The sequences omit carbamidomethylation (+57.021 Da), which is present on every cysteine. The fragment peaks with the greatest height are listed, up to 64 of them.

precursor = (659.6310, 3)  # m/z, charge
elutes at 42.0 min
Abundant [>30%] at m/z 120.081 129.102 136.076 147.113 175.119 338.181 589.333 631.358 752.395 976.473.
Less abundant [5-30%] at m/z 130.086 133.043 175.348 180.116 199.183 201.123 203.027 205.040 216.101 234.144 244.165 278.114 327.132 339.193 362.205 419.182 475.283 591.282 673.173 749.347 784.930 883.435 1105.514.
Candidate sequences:
#1 MSM[Oxidation]KEVDEQMYNIQSK - possible
#2 M[Oxidation]SMKEVDEQMYNIQSK - possible
Observed mass: 1975.871 Da
Matched peaks (first sequence): 147.113: y1, 234.144: y2, 362.205: y3, 475.283: y4, 589.333: y5, 752.395: y6, 883.435: y7, 419.182: b7²⁺, 129.102: y1-H2O, 130.086: y1-NH3, 136.076: immonium Y

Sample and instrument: The sample was digested using trypsin. MS used: Q Exactive HF.